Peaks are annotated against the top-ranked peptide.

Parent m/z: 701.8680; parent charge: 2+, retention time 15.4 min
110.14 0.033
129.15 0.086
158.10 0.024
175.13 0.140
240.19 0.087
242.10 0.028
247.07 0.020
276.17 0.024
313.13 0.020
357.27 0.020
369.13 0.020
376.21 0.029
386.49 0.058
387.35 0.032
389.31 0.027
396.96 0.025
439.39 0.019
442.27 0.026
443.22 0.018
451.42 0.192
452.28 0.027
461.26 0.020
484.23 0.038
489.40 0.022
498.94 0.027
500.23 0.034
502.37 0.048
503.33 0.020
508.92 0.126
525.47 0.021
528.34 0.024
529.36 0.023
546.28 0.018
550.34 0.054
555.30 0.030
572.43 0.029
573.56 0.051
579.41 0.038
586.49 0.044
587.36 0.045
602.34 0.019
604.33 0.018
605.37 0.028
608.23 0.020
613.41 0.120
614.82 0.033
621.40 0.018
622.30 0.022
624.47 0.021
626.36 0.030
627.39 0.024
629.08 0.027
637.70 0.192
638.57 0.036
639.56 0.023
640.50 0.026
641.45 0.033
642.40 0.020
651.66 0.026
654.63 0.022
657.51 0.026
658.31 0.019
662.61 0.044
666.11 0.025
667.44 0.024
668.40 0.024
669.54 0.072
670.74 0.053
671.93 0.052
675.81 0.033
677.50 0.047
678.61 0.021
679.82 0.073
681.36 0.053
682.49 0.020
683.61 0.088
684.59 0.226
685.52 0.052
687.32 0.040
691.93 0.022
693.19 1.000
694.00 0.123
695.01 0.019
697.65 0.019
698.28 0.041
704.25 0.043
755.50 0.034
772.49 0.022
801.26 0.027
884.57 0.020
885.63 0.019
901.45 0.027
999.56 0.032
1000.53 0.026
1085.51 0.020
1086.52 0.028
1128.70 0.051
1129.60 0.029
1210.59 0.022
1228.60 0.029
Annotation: 158.10 [y1-NH3], 175.13 [y1], 240.19 [b2-H2O], 276.17 [y2], 369.13 [b3-H2O], 389.31 [y3], 451.42 [y7^2 or b7^2], 508.92 [y8^2], 613.41 [b5-H2O], 637.70 [y10^2], 640.50 [y5-H2O], 641.45 [y5-NH3], 693.19 [precursor-H2O^2], 755.50 [y6-NH3], 772.49 [y6], 999.56 [y8-NH3], 1000.53 [y8-NH3 isotope], 1210.59 [b10-H2O], 1228.60 [b10]
Assignment: EKEDENRLLTR [0.99]
Modified residues: none
Formula: C57H99N19O22
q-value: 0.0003
Protein match: Uncharacterized protein (TGME49_230340, S8GB40)
Organism: Toxoplasma gondii
Order not fixed by the main ion series: K2-E3, D4-E5, N6-L8

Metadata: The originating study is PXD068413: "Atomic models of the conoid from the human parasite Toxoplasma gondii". The sample was sourced from Toxoplasma gondii. Protease: trypsin. MS used: Orbitrap Eclipse. Fragments were measured at unit resolution, so match them within 0.5 m/z.